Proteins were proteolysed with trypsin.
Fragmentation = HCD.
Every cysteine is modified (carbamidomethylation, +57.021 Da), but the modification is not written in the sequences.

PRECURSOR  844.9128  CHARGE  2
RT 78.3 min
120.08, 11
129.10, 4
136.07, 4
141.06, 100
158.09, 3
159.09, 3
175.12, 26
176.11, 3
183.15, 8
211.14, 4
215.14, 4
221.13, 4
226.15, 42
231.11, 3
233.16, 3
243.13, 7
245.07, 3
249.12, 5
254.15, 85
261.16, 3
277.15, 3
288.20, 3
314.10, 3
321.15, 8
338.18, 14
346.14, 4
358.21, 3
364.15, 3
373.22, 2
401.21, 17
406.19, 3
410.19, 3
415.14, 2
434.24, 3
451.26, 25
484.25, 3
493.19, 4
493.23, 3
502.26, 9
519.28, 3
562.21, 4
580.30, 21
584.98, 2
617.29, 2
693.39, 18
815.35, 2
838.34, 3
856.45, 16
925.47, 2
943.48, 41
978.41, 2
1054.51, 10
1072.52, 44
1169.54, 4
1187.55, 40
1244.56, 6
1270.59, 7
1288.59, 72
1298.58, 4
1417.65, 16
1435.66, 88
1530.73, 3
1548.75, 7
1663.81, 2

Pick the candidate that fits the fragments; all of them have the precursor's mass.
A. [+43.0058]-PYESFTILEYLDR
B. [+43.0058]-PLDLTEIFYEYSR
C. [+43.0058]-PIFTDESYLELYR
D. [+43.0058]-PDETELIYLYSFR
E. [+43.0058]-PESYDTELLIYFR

Selected: C, [+43.0058]-PIFTDESYLELYR.

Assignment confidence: confident
Fragment assignments: immonium F = 120.08, immonium Y = 136.07, b1 = 141.06, y1-NH3 = 158.09, y1 = 175.12, internal-LE-CO = 215.14, internal-FT-CO = 221.13, a2 = 226.15, internal-FT-H2O = 231.11, internal-IF-CO = 233.16, internal-LE = 243.13, internal-DE = 245.07, internal-FT = 249.12, b2 = 254.15, internal-IF = 261.16, internal-YL = 277.15, y2-NH3 = 321.15, y2 = 338.18, internal-FTD-H2O = 346.14, internal-FTD = 364.15, a3 = 373.22, b3 = 401.21, internal-YLE = 406.19, y3-NH3 = 434.24, y3 = 451.26, b4-H2O = 484.25, internal-FTDE = 493.19, internal-ESYL = 493.23, b4 = 502.26, internal-YLEL = 519.28, y4 = 580.30, b5 = 617.29, y5 = 693.39, b7-H2O = 815.35, y6 = 856.45, y7-H2O = 925.47, y7 = 943.48, b8-H2O = 978.41, y8-H2O = 1054.51, y8 = 1072.52, y9-H2O = 1169.54, y9 = 1187.55, y10-H2O = 1270.59, y10 = 1288.59, y11-H2O = 1417.65, y11 = 1435.66, y12-H2O = 1530.73, y12 = 1548.75